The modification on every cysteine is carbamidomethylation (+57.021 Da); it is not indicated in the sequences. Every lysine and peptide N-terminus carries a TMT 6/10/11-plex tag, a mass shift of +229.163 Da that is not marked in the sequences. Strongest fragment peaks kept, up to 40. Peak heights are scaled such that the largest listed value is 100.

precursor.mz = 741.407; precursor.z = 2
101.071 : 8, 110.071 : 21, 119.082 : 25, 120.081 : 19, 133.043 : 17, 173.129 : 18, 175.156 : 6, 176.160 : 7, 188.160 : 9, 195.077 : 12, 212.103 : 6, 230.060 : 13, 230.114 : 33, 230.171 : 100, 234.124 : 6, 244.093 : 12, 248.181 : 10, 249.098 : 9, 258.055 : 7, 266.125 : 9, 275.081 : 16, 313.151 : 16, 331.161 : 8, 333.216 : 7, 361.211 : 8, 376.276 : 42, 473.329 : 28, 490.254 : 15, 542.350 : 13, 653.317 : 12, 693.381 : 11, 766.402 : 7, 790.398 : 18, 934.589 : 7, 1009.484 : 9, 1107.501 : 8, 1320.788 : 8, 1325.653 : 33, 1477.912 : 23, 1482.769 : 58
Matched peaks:
230.171,whole tag
333.216,a1
361.211,b1
376.276,y1
473.329,y2
490.254,b2
653.317,b3
766.402,b4
1009.484,b6
Proposed sequence: MEYLENPK (prob. 0.99)
Elemental formula: C61[13C]8H110N12[15N]2O19S; Calculated monoisotopic mass: 1480.8001 Da; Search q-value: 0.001; Neutral mass: 1480.799 Da; Cleavage: one end was not made by the enzyme; Stretches of unproven order: E5-N6

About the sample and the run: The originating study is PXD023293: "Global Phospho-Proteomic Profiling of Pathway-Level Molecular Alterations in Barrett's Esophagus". The biological material was derived from Homo sapiens. Digestion was done with trypsin. The instrument in this experiment was Q Exactive HF-X. Charge deconvolution was applied to those fragments whose charge was readable.